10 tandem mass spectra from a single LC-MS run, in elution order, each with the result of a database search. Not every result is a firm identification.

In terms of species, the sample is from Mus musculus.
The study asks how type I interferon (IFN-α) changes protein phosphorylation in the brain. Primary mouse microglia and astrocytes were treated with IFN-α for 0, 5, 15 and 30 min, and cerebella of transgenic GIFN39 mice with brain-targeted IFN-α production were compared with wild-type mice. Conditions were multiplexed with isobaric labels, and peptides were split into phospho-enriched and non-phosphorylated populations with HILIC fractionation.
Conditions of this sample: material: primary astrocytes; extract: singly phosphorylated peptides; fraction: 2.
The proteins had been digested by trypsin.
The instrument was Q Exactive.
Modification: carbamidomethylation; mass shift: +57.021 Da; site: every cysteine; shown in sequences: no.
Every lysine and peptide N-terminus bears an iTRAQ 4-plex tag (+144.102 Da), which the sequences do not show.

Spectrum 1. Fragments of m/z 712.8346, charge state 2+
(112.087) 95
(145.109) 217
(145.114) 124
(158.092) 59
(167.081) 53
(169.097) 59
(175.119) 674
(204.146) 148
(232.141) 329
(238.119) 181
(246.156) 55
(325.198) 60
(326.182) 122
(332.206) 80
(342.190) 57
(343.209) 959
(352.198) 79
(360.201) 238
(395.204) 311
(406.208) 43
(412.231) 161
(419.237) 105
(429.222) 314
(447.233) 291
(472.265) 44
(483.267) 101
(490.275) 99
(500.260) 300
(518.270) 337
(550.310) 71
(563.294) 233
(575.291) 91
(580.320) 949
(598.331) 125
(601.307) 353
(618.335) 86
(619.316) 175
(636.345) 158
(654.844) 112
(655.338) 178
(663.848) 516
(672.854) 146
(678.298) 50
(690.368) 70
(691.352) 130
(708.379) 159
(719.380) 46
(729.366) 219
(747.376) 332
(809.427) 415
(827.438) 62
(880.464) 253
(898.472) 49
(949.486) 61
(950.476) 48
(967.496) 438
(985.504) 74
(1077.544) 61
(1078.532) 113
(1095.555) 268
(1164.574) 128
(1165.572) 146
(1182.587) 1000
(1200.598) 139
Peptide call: SQSATQPAS[Phospho]PAR
Est. probability: 0.99
Ion assignments:
y3 343.209
y6-H3PO4 580.320
y1 175.119
precursor-H3PO4^2 663.848
y10-H3PO4 967.496
y8-H3PO4 809.427
b5-H2O 601.307
b4 518.270
b6 747.376
b1 232.141
b3-H2O 429.222
b4-H2O 500.260
b3 447.233
y11-H3PO4 1095.555
y9-H3PO4 880.464
b2 360.201
b6-H2O 729.366
tag ion 145.109
b5 619.316
y4-H3PO4 412.231
y7-H3PO4 708.379
a1 204.146
y3-NH3 326.182
a3 419.237
y5-H3PO4 483.267
a4 490.275
imm. R-NH3 112.087
a2 332.206
y3-H2O 325.198
y1-NH3 158.092
int. PA 169.097
b2-H2O 342.190
y2 246.156
y6 678.298
a6 719.380

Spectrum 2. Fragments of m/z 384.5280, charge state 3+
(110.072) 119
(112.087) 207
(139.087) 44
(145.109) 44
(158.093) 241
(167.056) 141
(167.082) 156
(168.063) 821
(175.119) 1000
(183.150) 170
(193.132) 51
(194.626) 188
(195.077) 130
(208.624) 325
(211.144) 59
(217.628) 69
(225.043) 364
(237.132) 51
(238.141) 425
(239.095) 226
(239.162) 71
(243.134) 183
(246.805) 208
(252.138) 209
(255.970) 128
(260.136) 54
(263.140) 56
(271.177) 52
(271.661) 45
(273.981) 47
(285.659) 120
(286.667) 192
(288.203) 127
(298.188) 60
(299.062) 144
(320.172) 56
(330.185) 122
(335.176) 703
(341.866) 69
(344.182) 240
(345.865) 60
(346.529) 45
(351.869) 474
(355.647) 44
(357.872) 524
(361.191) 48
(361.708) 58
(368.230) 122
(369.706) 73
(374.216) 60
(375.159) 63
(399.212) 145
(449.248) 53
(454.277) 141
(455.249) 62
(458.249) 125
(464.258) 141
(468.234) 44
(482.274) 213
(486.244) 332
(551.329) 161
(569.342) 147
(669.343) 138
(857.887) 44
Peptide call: DRSPS[Phospho]PLR
Est. probability: 0.80
Alternative assignments: DRS[Phospho]PSPLR (confidence 0.15)
Ion assignments for the leading candidate:
y1 175.119
b5-H3PO4^2 335.176
precursor-H3PO4^3 351.869
b3-NH3 486.244
b2^2 208.624
y1-NH3 158.093
b3^2 252.138
imm. R-NH3 112.087
b3-H2O^2 243.134
int. PL-CO 183.150
y5-H3PO4 551.329
b2-NH3 399.212
y4-H3PO4 454.277
b5-H3PO4 669.343
y2 288.203
y3-NH3 368.230
b5-H2O^2 375.159
int. PL 211.144
b1 260.136
y2-NH3 271.177
y3^2 193.132
tag ion 145.109

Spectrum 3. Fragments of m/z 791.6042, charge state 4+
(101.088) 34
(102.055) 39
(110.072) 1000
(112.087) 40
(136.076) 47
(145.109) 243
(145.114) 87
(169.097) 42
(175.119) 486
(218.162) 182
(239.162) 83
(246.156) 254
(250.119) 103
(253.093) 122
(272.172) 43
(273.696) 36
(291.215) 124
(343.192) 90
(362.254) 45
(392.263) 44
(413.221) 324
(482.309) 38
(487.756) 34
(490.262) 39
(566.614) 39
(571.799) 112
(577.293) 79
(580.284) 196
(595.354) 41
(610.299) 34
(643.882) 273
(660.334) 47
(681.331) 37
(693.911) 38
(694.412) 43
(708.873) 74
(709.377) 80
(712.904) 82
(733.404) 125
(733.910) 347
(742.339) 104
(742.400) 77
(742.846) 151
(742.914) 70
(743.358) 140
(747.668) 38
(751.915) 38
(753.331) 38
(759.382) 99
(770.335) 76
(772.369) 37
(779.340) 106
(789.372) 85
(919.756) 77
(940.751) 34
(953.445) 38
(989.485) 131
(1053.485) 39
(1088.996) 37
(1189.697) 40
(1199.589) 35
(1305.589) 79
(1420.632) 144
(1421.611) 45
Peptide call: TPEGRAS[Phospho]PALGSGHHDGSGDSLEM[Oxidation]SSLDR
Est. probability: 0.85
Ion assignments:
imm. H 110.072
y1 175.119
b7-H3PO4^2 413.221
b1 246.156
tag ion 145.109
a1 218.162
y9-CH4SO 989.485
b5^2 343.192
y7-CH4SO 789.372
y13-CH4SO 1305.589
y5 577.293
y6-CH4SO 660.334
imm. R-NH3 112.087
imm. E 102.055
y4 490.262
y9 1053.485
y22^3 747.668

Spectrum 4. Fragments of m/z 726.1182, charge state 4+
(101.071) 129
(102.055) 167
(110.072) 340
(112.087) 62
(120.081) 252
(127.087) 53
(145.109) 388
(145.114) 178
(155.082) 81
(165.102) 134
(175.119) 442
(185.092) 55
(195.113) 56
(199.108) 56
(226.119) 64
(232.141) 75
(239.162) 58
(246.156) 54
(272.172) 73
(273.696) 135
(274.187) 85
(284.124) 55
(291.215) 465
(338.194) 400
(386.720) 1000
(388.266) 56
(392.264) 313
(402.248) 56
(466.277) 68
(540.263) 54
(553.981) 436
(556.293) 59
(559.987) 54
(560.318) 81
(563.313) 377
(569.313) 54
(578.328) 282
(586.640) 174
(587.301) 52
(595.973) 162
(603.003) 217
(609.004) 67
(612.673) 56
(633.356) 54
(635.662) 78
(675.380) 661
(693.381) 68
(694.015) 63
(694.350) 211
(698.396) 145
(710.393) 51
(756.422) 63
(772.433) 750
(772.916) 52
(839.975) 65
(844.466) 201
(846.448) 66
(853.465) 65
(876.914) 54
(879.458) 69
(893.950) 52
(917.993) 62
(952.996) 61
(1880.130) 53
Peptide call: VSGAGLS[Phospho]PS[Phospho]RKSGGGHFVPPGETK
Est. probability: 0.40
Alternative assignments: VSGAGLS[Phospho]PSRKS[Phospho]GGGHFVPPGETK (confidence 0.30); VS[Phospho]GAGLSPS[Phospho]RKSGGGHFVPPGETK (confidence 0.10); VS[Phospho]GAGLSPSRKS[Phospho]GGGHFVPPGETK (confidence 0.05)
Ion assignments for the leading candidate:
y6^2 386.720
y6 772.433
y5 675.380
y1 291.215
y5^2 338.194
tag ion 145.109
imm. H 110.072
y2 392.264
y4 578.328
imm. F 120.081
imm. E 102.055
b7-H3PO4 698.396
y1-NH3 274.187
int. PG 155.082
y4-H2O 560.318
imm. R-NH3 112.087
int. PP 195.113
int. PGE 284.124
y9-H2O^2 569.313
int. PG-CO 127.087

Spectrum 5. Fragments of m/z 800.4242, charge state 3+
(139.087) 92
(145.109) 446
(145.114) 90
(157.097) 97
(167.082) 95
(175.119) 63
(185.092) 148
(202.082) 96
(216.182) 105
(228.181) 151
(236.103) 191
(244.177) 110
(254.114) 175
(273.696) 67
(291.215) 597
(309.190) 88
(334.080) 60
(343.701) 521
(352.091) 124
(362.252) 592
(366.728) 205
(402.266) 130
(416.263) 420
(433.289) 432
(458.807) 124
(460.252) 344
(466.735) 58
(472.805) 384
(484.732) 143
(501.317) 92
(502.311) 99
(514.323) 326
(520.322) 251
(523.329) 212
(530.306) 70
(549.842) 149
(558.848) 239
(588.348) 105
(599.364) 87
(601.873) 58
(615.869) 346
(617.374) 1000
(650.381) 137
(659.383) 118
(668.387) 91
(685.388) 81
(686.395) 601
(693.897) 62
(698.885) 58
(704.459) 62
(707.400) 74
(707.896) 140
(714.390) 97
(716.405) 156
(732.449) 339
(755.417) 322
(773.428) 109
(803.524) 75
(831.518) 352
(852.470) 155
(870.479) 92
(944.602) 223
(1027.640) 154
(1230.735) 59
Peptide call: VTDKVLTANSNPSS[Phospho]PSAAK
Est. probability: 0.95
Ion assignments:
y5 617.374
y6-H3PO4 686.395
y1 291.215
y2 362.252
y6-H3PO4^2 343.701
tag ion 145.109
y3 433.289
b5^2 416.263
b6^2 472.805
b5 831.518
b9^2 615.869
b3 460.252
b4 732.449
b7-H2O^2 514.323
y4 520.322
b8^2 558.848
b6 944.602
b7^2 523.329
b4^2 366.728
b11^2 716.405
b7-H2O 1027.640
b8-H2O^2 549.842
int. PS 185.092
y8^2 484.732
b11-NH3^2 707.896
b10-H2O^2 650.381
int. PSS[Phospho] 352.091
b10^2 659.383
b1 244.177
y7-H3PO4 773.428
int. TDKV 588.348
a1 216.182
y4-H2O 502.311
int. PS-CO 157.097
int. NS 202.082
int. PS-H2O 167.082
y8-H3PO4 870.479
y5^2 309.190
y5-H2O 599.364
a5 803.524
b11-H2O^2 707.400
a4 704.459
int. PSS[Phospho]-H2O 334.080
b9 1230.735

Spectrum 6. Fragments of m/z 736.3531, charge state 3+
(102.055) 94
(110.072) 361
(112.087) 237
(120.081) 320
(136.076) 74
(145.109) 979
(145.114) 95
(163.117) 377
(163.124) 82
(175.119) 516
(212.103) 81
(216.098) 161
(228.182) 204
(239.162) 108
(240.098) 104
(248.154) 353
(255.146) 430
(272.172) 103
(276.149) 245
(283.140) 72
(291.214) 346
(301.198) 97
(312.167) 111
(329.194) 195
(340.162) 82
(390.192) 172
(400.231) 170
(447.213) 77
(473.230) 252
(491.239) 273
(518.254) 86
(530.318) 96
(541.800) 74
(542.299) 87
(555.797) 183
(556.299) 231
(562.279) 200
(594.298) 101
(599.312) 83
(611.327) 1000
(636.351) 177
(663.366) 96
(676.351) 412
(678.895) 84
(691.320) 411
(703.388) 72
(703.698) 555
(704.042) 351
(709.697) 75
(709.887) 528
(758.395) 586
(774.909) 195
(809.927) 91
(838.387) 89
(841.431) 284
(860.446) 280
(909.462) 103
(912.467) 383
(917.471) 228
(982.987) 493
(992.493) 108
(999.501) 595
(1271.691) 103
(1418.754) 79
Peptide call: MNTAEFKSAT[Phospho]FPNAGPR
Est. probability: 0.90
Ion assignments:
y6 611.327
tag ion 145.109
y10-H3PO4 999.501
y7 758.395
precursor-H3PO4^3 703.698
y12-H3PO4^2 709.887
y1 175.119
y2-NH3 255.146
b10-H3PO4^2 676.351
b5 691.320
y9-H3PO4 912.467
a1 248.154
imm. F 120.081
y8-H3PO4 841.431
y15-H3PO4^2 860.446
b3 491.239
b3-H2O 473.230
b1 276.149
imm. R-NH3 112.087
b7^2 iso1 556.299
y16-H3PO4^2 917.471
b4 562.279
y3 329.194
b7^2 555.797
y11-H3PO4^2 636.351
b2 390.192
y4 400.231
int. NT 216.098
y3-NH3 312.167
y2 272.172
y11-H3PO4 1271.691
y6-NH3 594.298
imm. E 102.055
y14-H3PO4^2 809.927
b6 838.387
b8^2 599.312
int. PNAG 340.162
int. PN 212.103
y12-H3PO4 1418.754
int. PNA 283.140

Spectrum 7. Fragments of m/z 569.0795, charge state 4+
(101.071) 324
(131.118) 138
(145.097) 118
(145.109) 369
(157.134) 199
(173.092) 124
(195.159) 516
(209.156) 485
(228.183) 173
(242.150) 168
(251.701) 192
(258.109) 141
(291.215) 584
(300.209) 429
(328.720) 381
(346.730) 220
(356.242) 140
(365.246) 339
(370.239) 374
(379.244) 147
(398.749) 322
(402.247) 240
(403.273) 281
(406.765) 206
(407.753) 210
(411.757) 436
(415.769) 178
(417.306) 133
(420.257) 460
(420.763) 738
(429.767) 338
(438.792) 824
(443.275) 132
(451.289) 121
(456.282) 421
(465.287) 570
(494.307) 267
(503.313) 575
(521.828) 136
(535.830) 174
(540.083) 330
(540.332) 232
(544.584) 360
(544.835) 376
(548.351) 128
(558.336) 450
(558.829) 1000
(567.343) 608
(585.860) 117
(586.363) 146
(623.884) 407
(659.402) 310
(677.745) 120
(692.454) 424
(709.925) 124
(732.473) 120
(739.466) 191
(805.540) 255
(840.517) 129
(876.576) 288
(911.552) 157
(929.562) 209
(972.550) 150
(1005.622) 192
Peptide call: KIS[Phospho]GTTALQEALKEK
Est. probability: 0.99
Ion assignments:
y7-NH3^2 558.829
y5^2 438.792
y7^2 567.343
y1 291.215
y6^2 503.313
b7-H3PO4^2 465.287
b1^2 209.156
y2 420.257
y7-H2O^2 558.336
b3-H3PO4^2 300.209
y3 692.454
y8^2 623.884
b4-H3PO4^2 328.720
precursor-H3PO4^4 iso1 544.835
tag ion 145.109
precursor-H3PO4^4 544.584
b6-H3PO4^2 429.767
imm. Q 101.071
y9^2 659.402
y5 876.576
y4^2 403.273
y6-H2O^2 494.307
y4 805.540
y2-H2O 402.247
y3^2 346.730
b7-H3PO4 929.562
y6 1005.622
int. LQ 242.150
b5-H3PO4^2 379.244
b9-H3PO4^2 iso1 586.363
int. QE 258.109
b8-H3PO4^2 521.828
b1 417.306
y10^2 709.925
int. TA 173.092
int. TA-CO 145.097
b9-H3PO4^2 585.860

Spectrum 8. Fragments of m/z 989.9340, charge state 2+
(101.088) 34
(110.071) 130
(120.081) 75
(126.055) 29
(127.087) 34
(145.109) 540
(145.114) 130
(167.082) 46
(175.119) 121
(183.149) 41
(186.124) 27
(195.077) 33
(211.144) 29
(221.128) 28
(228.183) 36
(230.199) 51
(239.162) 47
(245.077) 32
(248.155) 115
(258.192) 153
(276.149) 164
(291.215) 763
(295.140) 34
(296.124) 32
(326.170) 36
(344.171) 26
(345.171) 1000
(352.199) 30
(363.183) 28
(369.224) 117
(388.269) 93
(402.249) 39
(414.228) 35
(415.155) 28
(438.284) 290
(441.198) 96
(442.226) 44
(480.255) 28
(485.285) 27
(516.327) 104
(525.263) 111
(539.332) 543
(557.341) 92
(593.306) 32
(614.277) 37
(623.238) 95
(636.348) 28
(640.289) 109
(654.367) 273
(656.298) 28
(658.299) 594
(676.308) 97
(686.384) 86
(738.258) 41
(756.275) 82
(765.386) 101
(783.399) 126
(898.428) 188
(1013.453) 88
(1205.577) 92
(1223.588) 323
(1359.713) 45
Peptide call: MS[Phospho]PTDPLDDEDTFK
Est. probability: 0.98
Ion assignments:
b2-H3PO4 345.171
y1 291.215
b5-H3PO4 658.299
y3 539.332
tag ion 145.109
y9 1223.588
y2 438.284
y6 898.428
b1 276.149
y5 783.399
a1 248.155
y5-H2O 765.386
int. DPLD 441.198
b4-H2O 623.238
y9-H2O 1205.577
y7 1013.453
b5 756.275
imm. F 120.081
b3-H3PO4 442.226
b5-H2O 738.258
int. PL-CO 183.149
int. DPL 326.170
int. DE 245.077
int. PL 211.144
a2 415.155
y4-H2O 636.348

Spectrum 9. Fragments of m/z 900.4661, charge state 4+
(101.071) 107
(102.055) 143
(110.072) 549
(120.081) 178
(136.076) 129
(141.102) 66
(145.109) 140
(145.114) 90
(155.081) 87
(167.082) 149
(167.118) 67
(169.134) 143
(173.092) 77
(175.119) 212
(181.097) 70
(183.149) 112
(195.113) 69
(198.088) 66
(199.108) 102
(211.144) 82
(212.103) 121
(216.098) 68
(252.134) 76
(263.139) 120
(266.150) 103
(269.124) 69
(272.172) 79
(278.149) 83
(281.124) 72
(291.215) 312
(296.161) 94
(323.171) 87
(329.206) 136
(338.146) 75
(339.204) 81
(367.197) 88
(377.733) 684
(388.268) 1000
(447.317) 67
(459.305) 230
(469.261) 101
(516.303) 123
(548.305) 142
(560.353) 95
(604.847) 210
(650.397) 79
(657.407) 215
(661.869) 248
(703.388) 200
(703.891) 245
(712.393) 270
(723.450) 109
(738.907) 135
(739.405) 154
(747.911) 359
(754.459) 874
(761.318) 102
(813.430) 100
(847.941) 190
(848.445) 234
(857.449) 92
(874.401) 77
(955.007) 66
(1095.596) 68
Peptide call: GASRPPAVSAGLNTAMS[Phospho]ITASEGPNSPVPPTAPK
Est. probability: 0.75
Alternative assignments: GASRPPAVSAGLNTAMSIT[Phospho]ASEGPNSPVPPTAPK (confidence 0.05)
Ion assignments for the leading candidate:
y2 388.268
y6 754.459
y6^2 377.733
b15^2 747.911
y1 291.215
b14^2 712.393
b13^2 661.869
b14-H2O^2 iso1 703.891
b17-H3PO4^2 iso1 848.445
y3 459.305
y5 657.407
b12^2 604.847
b14-H2O^2 703.388
b17-H3PO4^2 847.941
b15-H2O^2 iso1 739.405
imm. E 102.055
b11^2 548.305
tag ion 145.109
y5^2 329.206
b15-H2O^2 738.907
b4 516.303
int. PN 212.103
int. PPA 266.150
int. PT 199.108
b16^2 813.430
y4 560.353
int. PPT 296.161
int. PPTA 367.197
int. GP 155.081
int. PPT-H2O 278.149
int. TA 173.092
int. PT-H2O 181.097
int. PP 195.113
int. GPN 269.124
b11 1095.596
int. NT 216.098
int. PP-CO 167.118
b19-H3PO4^2 955.007
int. NT-H2O 198.088

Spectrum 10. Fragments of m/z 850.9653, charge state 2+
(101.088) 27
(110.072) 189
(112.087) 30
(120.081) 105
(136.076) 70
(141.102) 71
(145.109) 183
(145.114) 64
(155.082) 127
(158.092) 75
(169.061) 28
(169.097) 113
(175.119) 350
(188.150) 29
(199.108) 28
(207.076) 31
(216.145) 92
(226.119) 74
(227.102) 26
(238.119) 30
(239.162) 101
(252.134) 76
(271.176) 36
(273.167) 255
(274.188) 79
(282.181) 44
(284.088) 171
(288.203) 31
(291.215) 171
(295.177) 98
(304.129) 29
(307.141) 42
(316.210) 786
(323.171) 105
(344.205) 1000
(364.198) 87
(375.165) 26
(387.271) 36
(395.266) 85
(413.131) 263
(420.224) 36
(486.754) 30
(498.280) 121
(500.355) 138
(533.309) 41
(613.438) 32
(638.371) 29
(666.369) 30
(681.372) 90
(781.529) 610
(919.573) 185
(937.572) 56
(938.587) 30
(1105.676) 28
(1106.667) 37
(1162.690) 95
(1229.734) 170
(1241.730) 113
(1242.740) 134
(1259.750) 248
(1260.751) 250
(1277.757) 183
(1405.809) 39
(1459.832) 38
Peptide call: AGAPGPASS[Phospho]PALLVLR
Est. probability: 0.90
Alternative assignments: AGAPGPAS[Phospho]SPALLVLR (confidence 0.10)
Ion assignments for the leading candidate:
b3 344.205
a3 316.210
y7 781.529
y1 175.119
b2 273.167
y13-H3PO4 iso1 1260.751
y13-H3PO4 1259.750
tag ion 145.109
y4 500.355
int. PG 155.082
b5 498.280
int. AP 169.097
int. APGP 323.171
y12-H3PO4 1162.690
b1 216.145
int. PALL 395.266
int. PGP 252.134
y1-NH3 158.092
int. GAP 226.119
int. AP-CO 141.102
int. PAL 282.181
y2-NH3 271.176
y3 387.271
y5 613.438
y2 288.203
b7 666.369
imm. R-NH3 112.087
a7 638.371
a1 188.150
y11-H3PO4 1105.676